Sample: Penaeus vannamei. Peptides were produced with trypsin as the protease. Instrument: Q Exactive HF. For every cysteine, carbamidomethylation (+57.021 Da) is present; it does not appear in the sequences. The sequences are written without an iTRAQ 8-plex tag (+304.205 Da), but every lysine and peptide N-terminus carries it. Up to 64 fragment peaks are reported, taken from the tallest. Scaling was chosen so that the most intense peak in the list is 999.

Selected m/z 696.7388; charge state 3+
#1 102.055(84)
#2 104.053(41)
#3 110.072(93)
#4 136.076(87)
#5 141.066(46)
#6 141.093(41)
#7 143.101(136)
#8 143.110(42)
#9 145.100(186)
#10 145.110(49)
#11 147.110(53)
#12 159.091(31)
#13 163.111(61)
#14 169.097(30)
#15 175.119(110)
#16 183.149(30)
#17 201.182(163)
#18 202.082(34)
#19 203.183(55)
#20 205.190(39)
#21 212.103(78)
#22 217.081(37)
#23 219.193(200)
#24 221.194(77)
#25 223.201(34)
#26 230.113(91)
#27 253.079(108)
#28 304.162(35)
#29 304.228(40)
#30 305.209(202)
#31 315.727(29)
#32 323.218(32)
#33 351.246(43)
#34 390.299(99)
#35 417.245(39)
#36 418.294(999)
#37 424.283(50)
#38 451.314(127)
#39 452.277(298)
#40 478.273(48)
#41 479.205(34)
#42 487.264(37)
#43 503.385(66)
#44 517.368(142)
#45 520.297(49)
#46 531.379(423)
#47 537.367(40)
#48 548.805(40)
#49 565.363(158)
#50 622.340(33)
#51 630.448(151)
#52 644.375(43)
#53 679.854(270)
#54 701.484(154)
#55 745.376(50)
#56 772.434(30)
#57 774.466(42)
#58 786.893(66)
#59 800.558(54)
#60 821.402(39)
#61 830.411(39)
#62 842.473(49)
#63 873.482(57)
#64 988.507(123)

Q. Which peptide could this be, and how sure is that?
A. {"LVLAVSNVDTQQVLER": "99%"}

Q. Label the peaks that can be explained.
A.
- 102.06: imm(E)
- 175.12: y1+
- 304.16: y2+
- 390.30: a1+
- 417.25: y3+
- 418.29: b1+
- 517.37: b2+
- 630.45: b3+
- 644.38: y5+
- 701.48: b4+
- 772.43: y6+
- 800.56: b5+
- 873.48: y7+
- 988.51: y8+

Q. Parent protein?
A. Mitotic spindle assembly checkpoint protein MAD2A (C7M84_021382, A0A423S9U3), residues 85 to 100.

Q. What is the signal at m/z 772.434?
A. m/z 772.434 corresponds to y6+, i.e. the last 6 residues (QQVLER), charge 1+.

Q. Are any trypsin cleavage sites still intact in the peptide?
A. None.